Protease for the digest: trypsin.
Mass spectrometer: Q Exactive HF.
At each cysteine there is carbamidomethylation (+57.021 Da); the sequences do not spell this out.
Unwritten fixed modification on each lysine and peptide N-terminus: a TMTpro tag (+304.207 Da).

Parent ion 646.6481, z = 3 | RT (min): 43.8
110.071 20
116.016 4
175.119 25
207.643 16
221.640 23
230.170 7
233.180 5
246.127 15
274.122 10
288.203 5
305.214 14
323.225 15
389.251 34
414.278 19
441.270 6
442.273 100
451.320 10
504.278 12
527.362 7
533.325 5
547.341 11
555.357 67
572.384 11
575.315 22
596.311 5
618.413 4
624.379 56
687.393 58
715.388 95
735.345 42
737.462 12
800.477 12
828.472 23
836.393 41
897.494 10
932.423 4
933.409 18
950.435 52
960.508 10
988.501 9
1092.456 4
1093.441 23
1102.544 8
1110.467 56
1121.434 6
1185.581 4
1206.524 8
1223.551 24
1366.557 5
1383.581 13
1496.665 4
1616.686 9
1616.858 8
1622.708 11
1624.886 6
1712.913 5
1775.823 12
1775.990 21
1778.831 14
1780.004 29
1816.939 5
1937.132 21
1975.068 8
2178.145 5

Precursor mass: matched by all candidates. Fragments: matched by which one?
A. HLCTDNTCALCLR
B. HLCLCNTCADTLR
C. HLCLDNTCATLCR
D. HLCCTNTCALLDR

B
Compare the matched b and y ions: 9 for A, 19 for B, 10 for C and 8 for D.

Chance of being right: 99%
Annotation: immonium H (110.07), y1 (175.12), b1(2+) (221.64), int LC-CO (246.13), int LC (274.12), y2 (288.20), tag ion (305.21), y3 (389.25), a1 (414.28), b1 (442.27), y4 (504.28), a2 (527.36), b2 (555.36), y5 (575.32), a3 (687.39), b3 (715.39), y6 (735.35), a4 (800.48), b4 (828.47), y7 (836.39), y8-H2O (932.42), y8-NH3 (933.41), y8 (950.44), a5 (960.51), b5 (988.50), y9-H2O (1092.46), y9-NH3 (1093.44), b6 (1102.54), y9 (1110.47), b7-H2O (1185.58), y10-NH3 (1206.52), y10 (1223.55), y11-NH3 (1366.56), y11 (1383.58), y12 (1496.67)